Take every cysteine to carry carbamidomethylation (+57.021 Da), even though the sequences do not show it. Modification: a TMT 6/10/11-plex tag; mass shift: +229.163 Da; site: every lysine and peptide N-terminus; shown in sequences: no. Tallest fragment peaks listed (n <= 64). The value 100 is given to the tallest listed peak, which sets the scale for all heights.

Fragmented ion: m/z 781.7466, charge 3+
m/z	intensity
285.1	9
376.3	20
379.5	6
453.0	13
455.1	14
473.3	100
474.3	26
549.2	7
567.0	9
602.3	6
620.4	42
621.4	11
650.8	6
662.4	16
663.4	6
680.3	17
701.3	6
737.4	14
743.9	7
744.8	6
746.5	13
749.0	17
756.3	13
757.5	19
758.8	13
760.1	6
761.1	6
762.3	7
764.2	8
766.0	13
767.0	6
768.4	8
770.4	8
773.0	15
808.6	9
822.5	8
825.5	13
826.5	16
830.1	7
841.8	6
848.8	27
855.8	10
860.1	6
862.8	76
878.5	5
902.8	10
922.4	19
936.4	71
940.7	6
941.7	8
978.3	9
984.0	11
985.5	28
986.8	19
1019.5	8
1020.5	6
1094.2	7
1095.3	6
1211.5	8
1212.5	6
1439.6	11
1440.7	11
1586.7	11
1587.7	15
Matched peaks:
376.3 → y1
379.5 → y4 2+
453.0 → y5 2+
473.3 → y2
474.3 → y2 13C
549.2 → b3
567.0 → y7 2+
602.3 → y3-H2O
620.4 → y3
621.4 → y3 13C
662.4 → b4
663.4 → b4 13C
757.5 → y4
825.5 → b5
841.8 → y11 2+
862.8 → b12 2+
936.4 → b13 2+
985.5 → b6
1019.5 → y6
1020.5 → y6 13C
1211.5 → b8
1212.5 → b8 13C
1439.6 → b10
1440.7 → b10 13C
1586.7 → b11
Ranked matches: {"GYVIYCPELDFHFPK": "very strong, 99%"}
Mods: only the fixed ones | Molecular formula: C107[13C]8H165N21[15N]2O27S | Mass error: +0.2 ppm | Protein match: ATP-dependent permease PDR12 (PDR12, Q02785) | Species: Saccharomyces cerevisiae | Precursor neutral mass: 2342.218 Da | Order not shown by the fragments: G1-V3, P7-E8

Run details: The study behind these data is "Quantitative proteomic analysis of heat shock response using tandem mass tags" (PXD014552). Taxonomy: Saccharomyces cerevisiae. Yeast proteome changes during the heat shock response were quantified with TMT 2-plex labelling to assess the precision of peptide-level quantitation using multinotch MS3. Each labelled mix combines two conditions, was fractionated by basic-pH reversed-phase chromatography, and was analysed as a series of fractions; three such experiments were run. Experimental condition: run type: fraction series; method: TMT 2-plex, multinotch SPS-MS3, Orbitrap Fusion; fraction: super-fraction 11. Fragments were measured at unit resolution, so match them within 0.5 m/z.